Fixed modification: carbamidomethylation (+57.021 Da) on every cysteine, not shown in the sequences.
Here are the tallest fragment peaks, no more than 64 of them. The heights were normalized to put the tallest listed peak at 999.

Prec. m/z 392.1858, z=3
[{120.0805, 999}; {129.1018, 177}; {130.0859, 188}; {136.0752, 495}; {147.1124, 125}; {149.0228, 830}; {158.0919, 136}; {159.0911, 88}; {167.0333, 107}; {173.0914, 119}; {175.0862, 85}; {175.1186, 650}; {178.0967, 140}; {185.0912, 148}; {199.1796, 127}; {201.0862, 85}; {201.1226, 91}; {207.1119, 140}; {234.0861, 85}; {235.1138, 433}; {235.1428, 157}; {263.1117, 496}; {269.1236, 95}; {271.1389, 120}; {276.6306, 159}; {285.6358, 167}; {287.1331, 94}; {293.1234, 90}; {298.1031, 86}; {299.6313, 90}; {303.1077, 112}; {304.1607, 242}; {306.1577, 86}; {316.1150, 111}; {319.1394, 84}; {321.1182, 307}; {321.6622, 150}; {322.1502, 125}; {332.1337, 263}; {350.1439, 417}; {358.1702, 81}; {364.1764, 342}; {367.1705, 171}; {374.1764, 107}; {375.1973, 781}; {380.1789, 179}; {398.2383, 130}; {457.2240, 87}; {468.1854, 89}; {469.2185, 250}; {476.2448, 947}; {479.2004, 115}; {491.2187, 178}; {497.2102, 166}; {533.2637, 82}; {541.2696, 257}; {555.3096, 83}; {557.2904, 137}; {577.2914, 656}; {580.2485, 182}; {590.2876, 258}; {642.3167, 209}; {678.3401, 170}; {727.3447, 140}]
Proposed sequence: [Acetyl]-GYSFTTTAER (probable, 90%)
Modified residues: acetylation on the N-terminus
Molecular formula: C51H75N13O19
Calculated mass: 1173.5302 Da
Precursor neutral mass: 1173.536 Da
Order taken from the database: G1-F4
What each peak is: 175.1186 -> y1, 304.1607 -> y2, 375.1973 -> y3, 476.2448 -> y4, 577.2914 -> y5, 678.3401 -> y6, 158.0919 -> y1-NH3, 287.1331 -> y2-NH3, 358.1702 -> y3-NH3, 120.0805 -> imm(F), 136.0752 -> imm(Y)

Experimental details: Material from Homo sapiens was analysed. Conditions of this sample: run type: fraction series; strain: HEK293; material: cells; dose: 1 mg peptide; fraction: 04. Digestion of the proteins employed trypsin. Fragmentation type: HCD.